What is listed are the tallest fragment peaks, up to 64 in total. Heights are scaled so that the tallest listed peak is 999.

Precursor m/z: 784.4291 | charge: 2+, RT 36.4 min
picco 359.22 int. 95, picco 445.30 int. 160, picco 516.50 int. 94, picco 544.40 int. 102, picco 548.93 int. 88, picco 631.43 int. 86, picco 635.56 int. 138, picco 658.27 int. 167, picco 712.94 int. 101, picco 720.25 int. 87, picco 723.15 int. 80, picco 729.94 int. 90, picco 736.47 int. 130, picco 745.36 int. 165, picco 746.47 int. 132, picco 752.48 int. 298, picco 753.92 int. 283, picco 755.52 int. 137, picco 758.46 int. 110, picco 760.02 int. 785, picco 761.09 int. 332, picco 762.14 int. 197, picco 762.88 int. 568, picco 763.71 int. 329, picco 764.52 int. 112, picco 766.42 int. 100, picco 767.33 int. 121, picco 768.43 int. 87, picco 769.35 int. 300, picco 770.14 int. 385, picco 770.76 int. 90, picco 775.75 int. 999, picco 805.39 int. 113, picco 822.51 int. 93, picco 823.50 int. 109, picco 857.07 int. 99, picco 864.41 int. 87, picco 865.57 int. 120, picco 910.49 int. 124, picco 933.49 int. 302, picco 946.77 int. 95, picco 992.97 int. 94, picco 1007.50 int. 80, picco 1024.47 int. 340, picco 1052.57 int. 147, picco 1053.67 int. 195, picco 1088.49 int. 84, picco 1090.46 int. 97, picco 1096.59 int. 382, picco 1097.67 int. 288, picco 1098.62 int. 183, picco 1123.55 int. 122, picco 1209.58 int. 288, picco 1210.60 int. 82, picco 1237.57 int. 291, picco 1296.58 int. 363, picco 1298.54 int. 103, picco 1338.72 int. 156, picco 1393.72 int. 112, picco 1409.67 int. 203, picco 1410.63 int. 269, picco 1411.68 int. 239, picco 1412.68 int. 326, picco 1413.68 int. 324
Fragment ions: precursor-H2O 2+ 775.75 | b7 1096.59 | b9 1296.58 | y8 1024.47 | b6 933.49 | y10 1237.57 | b7 13C 1097.67 | b8 1209.58 | b4 658.27 | y6-H2O 745.36 | b2 445.30 | y7 910.49 | y9 1123.55 | b5 805.39 | b10 1393.72 | b3 544.40 | y3 359.22 | b8 13C 1210.60
Leading candidate: [+229.1629]-TNVNFQYISPR
How sure: firm
Competing matches: -
PTMs: a TMT 6/10/11-plex tag on the N-terminus
Formula: C68[13C]4H111N18[15N]O20
Precursor error: +5.0 ppm
Matched intensity: 35%
Bond coverage: 10 of 10
Organism: Mus musculus
Measured neutral mass: 1566.844 Da
Order not fixed by the main ion series: none

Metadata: Sample from Mus musculus. Digestion protease: trypsin. The mass spectrometer used was LTQ Orbitrap Velos, with CID as the fragmentation method. Fragment masses are of low resolution, good to about 0.5 m/z.